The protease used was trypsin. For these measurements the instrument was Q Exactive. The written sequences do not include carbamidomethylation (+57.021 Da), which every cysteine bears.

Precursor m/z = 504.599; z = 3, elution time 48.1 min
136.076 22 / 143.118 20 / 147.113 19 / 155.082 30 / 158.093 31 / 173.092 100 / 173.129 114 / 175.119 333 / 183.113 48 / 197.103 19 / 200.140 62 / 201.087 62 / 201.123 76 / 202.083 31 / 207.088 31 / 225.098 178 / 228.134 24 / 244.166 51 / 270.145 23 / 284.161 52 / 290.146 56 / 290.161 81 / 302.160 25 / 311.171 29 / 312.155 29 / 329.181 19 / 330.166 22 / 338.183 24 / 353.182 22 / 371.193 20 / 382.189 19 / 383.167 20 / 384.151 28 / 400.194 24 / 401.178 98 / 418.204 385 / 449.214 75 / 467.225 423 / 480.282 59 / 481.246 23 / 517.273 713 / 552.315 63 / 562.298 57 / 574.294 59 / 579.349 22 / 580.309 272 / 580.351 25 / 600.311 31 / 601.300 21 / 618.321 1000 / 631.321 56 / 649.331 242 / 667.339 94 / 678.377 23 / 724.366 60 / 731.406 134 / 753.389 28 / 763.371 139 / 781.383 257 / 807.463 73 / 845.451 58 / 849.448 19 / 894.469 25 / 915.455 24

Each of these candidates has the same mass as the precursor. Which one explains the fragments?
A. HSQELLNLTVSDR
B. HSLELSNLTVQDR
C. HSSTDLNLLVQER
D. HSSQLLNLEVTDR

B, which is HSLELSNLTVQDR. b and y ions matched in the spectrum: 4 for A, 14 for B, 2 for C and 3 for D.

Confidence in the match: 0.99
Peak assignments:
158.093: y1-NH3
173.129: int(SL-CO)
175.119: y1
183.113: int(SL-H2O)
197.103: a2
200.140: int(NL-CO)
201.123: int(SL)
202.083: int(SN)
207.088: b2-H2O
225.098: b2
228.134: int(NL)
290.146: y2
311.171: int(NLT-H2O)
312.155: int(SLE-H2O)
329.181: int(NLT)
330.166: int(SLE)
338.183: b3
382.189: b7-H2O++
400.194: y3-H2O
401.178: y3-NH3
418.204: y3
449.214: b4-H2O
467.225: b4
517.273: y4
552.315: a5
562.298: b5-H2O
580.309: b5
600.311: y5-H2O
601.300: y5-NH3
618.321: y5
649.331: b6-H2O
667.339: b6
731.406: y6
753.389: a7
763.371: b7-H2O
781.383: b7
845.451: y7
894.469: b8
915.455: y8-NH3